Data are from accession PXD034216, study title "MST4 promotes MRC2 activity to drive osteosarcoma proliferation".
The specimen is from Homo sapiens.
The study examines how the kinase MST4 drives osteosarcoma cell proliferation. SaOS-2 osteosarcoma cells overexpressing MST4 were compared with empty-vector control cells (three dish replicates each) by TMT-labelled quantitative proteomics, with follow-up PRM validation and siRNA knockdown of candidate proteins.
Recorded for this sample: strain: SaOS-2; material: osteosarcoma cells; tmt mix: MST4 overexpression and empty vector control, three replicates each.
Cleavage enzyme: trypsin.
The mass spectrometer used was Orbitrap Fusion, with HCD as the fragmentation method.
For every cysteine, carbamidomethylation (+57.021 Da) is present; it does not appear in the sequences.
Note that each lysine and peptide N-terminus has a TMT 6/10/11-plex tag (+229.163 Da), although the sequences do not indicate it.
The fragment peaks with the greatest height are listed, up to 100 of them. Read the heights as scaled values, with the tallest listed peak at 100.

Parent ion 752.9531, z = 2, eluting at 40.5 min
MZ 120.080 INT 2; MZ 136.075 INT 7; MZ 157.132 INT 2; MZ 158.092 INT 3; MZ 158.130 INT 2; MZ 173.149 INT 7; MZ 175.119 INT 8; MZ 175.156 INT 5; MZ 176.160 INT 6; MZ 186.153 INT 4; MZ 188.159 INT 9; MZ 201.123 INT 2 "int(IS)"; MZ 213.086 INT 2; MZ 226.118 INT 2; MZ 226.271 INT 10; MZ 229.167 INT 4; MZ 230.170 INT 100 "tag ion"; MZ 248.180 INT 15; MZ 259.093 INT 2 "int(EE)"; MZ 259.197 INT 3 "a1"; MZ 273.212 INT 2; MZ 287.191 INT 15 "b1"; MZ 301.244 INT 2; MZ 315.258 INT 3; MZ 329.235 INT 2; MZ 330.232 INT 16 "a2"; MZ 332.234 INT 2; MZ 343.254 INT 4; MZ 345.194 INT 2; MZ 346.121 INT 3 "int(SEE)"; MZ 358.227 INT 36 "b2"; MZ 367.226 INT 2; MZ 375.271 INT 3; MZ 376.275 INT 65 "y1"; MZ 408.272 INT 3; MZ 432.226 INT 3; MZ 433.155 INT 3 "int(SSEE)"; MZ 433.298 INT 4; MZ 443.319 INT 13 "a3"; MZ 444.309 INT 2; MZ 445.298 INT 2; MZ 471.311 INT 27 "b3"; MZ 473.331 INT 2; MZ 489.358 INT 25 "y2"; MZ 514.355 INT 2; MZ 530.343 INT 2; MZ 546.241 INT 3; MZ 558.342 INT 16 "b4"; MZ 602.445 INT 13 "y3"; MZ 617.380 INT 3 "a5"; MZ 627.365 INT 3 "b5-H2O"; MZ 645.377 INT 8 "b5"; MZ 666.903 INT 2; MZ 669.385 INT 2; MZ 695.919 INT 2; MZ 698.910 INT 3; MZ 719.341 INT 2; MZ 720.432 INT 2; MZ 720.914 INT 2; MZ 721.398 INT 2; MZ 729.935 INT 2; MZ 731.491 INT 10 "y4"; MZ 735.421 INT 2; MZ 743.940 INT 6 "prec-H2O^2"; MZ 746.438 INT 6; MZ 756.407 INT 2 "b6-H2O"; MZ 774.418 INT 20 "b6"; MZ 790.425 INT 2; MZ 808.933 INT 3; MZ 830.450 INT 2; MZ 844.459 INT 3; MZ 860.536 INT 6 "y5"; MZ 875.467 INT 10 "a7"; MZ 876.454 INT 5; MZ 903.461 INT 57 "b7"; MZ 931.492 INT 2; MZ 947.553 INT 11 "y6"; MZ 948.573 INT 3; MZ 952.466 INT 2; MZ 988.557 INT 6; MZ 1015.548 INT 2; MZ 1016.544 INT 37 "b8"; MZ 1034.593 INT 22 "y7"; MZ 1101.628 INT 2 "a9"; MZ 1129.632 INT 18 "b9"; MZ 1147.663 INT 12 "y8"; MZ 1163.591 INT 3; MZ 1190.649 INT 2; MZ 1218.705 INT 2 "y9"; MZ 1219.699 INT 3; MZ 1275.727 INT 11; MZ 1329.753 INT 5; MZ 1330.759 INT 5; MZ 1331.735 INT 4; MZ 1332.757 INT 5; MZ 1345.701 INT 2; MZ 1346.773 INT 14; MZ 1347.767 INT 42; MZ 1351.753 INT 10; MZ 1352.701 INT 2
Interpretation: GAISSEEIIK
Confidence: firm, 99%
Molecular formula: C61[13C]8H119N13[15N]2O21
Theoretical neutral mass: 1503.8914 Da
Precursor mass error: +0.2 ppm
Source protein: Mediator of RNA polymerase II transcription subunit 4 (MED4, Q9NPJ6)
Position in protein: 141-150
Species: Homo sapiens
Measured neutral mass: 1503.892 Da
Order not fixed by the main ion series: none